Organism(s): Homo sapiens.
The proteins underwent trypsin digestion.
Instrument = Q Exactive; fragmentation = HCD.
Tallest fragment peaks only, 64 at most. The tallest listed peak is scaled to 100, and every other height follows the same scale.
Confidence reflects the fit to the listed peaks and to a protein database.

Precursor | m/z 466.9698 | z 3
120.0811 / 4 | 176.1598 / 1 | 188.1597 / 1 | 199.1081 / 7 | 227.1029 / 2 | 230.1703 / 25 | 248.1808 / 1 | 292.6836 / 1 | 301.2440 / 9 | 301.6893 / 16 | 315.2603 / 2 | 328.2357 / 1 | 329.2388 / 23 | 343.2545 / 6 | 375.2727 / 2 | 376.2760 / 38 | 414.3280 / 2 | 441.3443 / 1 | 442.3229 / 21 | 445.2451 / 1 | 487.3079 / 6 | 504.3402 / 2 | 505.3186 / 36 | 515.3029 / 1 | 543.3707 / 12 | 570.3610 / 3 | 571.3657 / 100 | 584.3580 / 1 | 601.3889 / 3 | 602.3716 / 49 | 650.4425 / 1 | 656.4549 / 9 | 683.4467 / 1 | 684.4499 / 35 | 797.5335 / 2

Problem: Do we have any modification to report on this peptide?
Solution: Yes, modified as follows: a TMT 6/10/11-plex tag on the N-terminus and a TMT 6/10/11-plex tag on K8.

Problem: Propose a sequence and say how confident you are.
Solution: (+229.16)-VIELLPEK(+229.16) (0.99)

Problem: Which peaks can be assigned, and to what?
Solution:
- int PE-CO, 199.1081
- int PE, 227.1029
- intact tag, 230.1703
- y3-H2O++, 292.6836
- a1, 301.2440
- y3++, 301.6893
- b1, 329.2388
- y1, 376.2760
- a2, 414.3280
- b2, 442.3229
- y2-H2O, 487.3079
- y2, 505.3186
- a3, 543.3707
- b3, 571.3657
- y3-H2O, 584.3580
- y3, 602.3716
- a4, 656.4549
- b4, 684.4499
- b5, 797.5335

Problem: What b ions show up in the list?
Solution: b1, b2, b3, b4 and b5.